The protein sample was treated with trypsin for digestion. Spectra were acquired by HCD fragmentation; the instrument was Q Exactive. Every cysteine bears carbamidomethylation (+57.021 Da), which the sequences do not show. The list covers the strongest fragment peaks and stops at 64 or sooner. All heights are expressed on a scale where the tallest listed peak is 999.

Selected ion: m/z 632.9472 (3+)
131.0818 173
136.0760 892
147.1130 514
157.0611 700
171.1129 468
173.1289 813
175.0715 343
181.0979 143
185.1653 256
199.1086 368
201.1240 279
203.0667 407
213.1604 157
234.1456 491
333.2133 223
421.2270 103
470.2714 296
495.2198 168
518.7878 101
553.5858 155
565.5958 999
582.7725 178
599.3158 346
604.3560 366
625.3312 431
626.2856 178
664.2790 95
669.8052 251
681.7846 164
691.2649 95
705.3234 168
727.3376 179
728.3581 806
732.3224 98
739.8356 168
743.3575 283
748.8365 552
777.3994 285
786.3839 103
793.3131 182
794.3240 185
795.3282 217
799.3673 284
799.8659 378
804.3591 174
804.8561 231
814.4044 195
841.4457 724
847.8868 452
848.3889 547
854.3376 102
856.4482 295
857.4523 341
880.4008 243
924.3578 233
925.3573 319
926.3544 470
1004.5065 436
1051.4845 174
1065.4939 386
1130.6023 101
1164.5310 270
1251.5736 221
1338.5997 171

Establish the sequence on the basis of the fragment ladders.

The precursor sits at m/z 632.9472 with charge 3+, so the neutral mass is 1895.820 Da.

In the y series, reading runs from the C-terminus and begins at water plus a proton (19.018):
y1 147.1130: +128.0952 = K
y2 234.1456: +87.0326 = S
y3 333.2133: +99.0677 = V
y4 470.2714: +137.0581 = H
y5 599.3158: +129.0444 = E
y6 728.3581: +129.0423 = E
y7 841.4457: +113.0876 = L/I
y8 1004.5065: +163.0608 = Y
y9 1164.5310: +160.0245 = C(+57.02)
y10 1251.5736: +87.0426 = S
y11 1338.5997: +87.0261 = S
Step from the last y ion to MH+: 558.23 = a gap, left open

These singly charged ions give only part of the sequence: [558.23 Da]SSCYLEEHVSK. Any L could be I.

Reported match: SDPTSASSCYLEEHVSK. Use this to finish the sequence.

SDPTSA weighs 558.229, for the gap of 558.23.
Its calculated mass is 1895.821 Da, and the precursor gives 1895.820.

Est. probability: 0.99
Assigned peaks: 136.0760 = Imm-Y, 147.1130 = y1, 171.1129 = int. PT-CO, 175.0715 = a2, 181.0979 = int. PT-H2O, 199.1086 = int. PT, 203.0667 = b2, 234.1456 = y2, 333.2133 = y3, 421.2270 = y7²⁺, 470.2714 = y4, 495.2198 = int. EEHV, 565.5958 = y15³⁺, 582.7725 = y9²⁺, 599.3158 = y5, 626.2856 = y10²⁺, 669.8052 = y11²⁺, 705.3234 = y12²⁺, 728.3581 = y6, 739.8356 = y13-H2O²⁺, 748.8365 = y13²⁺, 799.3673 = y14²⁺, 799.8659 = y14²⁺ isotope, 841.4457 = y7, 847.8868 = y15²⁺, 848.3889 = y15²⁺ isotope, 1004.5065 = y8, 1164.5310 = y9, 1251.5736 = y10, 1338.5997 = y11